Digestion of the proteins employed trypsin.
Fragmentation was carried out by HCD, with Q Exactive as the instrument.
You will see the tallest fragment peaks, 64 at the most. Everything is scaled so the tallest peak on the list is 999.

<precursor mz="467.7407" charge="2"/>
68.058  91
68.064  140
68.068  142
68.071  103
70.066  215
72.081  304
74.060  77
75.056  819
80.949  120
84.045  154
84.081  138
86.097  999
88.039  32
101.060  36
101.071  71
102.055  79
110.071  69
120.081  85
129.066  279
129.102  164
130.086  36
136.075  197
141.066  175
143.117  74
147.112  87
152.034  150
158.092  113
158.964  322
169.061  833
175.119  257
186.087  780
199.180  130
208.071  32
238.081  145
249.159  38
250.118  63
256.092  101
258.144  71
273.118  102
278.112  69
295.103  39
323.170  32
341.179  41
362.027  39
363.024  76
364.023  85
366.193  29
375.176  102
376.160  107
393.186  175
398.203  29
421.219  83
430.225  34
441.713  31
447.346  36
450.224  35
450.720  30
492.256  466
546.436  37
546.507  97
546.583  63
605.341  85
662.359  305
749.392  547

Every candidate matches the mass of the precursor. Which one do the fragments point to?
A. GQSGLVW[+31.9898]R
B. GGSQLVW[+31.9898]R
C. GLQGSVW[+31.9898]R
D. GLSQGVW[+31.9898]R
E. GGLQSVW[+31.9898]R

A

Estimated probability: 0.90
Labelled peaks: {"y1+ +R": 175.12, "y2+ +W[+31.9898]": 393.19, "y3+ +V": 492.26, "y4+ +L": 605.34, "y5+ +G": 662.36, "y6+ +S": 749.39, "b2+ +GQ": 186.09, "b3+ +S": 273.12, "y2-H2O+": 375.18, "y2-NH3+": 376.16, "y5-NH3++": 323.17, "y6-H2O++": 366.19, "y7-H2O++": 430.23, "b2-NH3+": 169.06, "b3-NH3+": 256.09, "a2+": 158.09, "int. SGL": 258.14, "Imm-V": 72.08, "Imm-Q-NH3": 84.05, "Imm-L/I": 86.10, "Imm-Q": 101.07}